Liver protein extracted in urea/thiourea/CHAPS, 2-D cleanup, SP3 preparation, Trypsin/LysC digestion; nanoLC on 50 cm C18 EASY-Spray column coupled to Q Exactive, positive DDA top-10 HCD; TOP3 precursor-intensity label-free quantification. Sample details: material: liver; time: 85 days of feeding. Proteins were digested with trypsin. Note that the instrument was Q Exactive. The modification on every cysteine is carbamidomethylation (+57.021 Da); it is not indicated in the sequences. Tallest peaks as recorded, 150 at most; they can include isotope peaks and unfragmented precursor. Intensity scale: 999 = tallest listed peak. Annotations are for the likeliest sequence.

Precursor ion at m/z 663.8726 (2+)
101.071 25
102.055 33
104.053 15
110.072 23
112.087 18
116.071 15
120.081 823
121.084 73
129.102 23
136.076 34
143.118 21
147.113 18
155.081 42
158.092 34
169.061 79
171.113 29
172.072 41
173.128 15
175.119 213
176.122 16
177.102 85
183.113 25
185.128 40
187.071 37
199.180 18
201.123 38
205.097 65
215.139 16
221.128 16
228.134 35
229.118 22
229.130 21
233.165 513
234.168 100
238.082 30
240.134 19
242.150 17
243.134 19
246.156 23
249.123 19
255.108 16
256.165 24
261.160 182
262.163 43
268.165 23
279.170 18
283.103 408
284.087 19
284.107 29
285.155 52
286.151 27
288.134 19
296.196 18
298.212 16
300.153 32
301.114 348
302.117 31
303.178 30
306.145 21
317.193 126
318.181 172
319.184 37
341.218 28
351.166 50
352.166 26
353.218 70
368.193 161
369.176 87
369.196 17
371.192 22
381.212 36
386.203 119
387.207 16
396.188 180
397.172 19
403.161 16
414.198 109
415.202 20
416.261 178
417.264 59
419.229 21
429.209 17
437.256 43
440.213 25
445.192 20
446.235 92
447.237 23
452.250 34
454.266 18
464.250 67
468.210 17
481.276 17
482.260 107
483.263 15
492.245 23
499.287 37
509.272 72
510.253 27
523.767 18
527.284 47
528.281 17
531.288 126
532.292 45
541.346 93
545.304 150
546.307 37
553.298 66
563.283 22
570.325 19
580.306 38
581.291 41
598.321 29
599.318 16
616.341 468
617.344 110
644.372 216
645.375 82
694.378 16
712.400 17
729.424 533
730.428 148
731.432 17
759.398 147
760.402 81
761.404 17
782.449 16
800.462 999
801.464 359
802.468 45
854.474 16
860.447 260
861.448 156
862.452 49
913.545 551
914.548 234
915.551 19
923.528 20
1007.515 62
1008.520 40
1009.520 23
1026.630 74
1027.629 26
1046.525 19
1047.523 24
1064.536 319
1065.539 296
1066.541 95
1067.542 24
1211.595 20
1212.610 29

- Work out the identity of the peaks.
  y1+ +R at 175.119, y2+ +A at 246.156, y3+ +A at 317.193, y4+ +E at 446.235, y5+ +V at 545.304, y6+ +A at 616.341, y7+ +L at 729.424, y8+ +A at 800.462, y9+ +L at 913.545, y10+ +L at 1026.630, b2+ +EG at 187.071, b3+ +N at 301.114, b4+ +L at 414.198, b5+ +L at 527.284, b6+ +A at 598.321, y1-NH3+ at 158.092, y2-NH3+ at 229.130, y4-NH3+ at 429.209, y7-NH3+ at 712.400, b2-H2O+ at 169.061, b3-H2O+ at 283.103, b3-NH3+ at 284.087, b4-H2O+ at 396.188, b4-NH3+ at 397.172, b5-H2O+ at 509.272, b5-NH3+ at 510.253, b6-H2O+ at 580.306, b6-NH3+ at 581.291, b7-NH3+ at 694.378, a1+ at 102.055, a4+ at 386.203, a5+ at 499.287, a6+ at 570.325, internal-AV-CO at 143.118, internal-AV at 171.113, internal-GN at 172.072, internal-LA at 185.128, internal-VE-CO at 201.123, internal-NL at 228.134, internal-VE at 229.118, internal-ALA at 256.165, internal-GNL at 285.155, internal-LLA at 298.212, internal-AVE at 300.153, internal-NLL at 341.218, internal-AVEA at 371.192, imm. R-NH3 at 112.087, y1+ iso1 at 176.122, b3-H2O+ iso1 at 284.107, b3+ iso1 at 302.117, a4+ iso1 at 387.207, b4+ iso1 at 415.202, y4+ iso1 at 447.237, y5+ iso1 at 546.307, y6+ iso1 at 617.344, y7+ iso1 at 730.428, y7+ iso2 at 731.432, y8+ iso1 at 801.464, y8+ iso2 at 802.468, y9+ iso1 at 914.548, y9+ iso2 at 915.551, y10+ iso1 at 1027.629

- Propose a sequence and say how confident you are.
  EGNLLALAVEAAR
How sure: 0.99
Probable second peptide in the scan: LFGFTDIDIQR, 2+, precursor 662.85. Ions: b2+ at 261.160, y2+ at 303.178, b3+ at 318.181, y3+ at 416.261, y4+ at 531.288, y5+ at 644.372, y6+ at 759.398, y7+ at 860.447, y8+ at 1007.515, y9+ at 1064.536